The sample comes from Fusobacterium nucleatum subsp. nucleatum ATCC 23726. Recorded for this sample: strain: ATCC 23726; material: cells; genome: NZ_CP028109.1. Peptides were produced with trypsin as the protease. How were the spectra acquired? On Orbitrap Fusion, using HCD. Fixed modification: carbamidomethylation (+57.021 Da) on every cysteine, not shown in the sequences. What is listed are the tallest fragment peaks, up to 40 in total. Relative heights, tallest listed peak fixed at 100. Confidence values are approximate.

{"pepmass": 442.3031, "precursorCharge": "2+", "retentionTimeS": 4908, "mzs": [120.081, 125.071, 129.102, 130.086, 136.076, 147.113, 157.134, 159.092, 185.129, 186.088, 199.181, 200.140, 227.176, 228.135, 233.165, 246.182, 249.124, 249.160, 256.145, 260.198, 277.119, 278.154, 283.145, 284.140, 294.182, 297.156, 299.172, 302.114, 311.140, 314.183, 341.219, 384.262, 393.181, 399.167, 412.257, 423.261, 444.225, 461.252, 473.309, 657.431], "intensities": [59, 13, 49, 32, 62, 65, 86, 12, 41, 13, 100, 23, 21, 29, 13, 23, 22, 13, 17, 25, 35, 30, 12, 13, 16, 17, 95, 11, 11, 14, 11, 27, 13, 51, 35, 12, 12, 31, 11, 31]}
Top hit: LIALNIVK
Confidence in the match: high, 99%
Modifications: none; Calculated monoisotopic mass: 882.5902 Da; Explained intensity: 39%; Cleavages seen: 4 of 7; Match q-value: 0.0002; Protein: Bifunctional glycosyltransferase/methyltransferase (trmB, Q8R6G8); Residues: 394-401; Residues whose order the peaks leave open: A3-L4, N5-I6
Interpreted peaks:
mz,ion
147.113,y1
246.182,y2
473.309,y4
657.431,y6
227.176,b2
129.102,y1-H2O
130.086,y1-NH3
199.181,a2
299.172,int ALN
341.219,int LNI
412.257,int IALN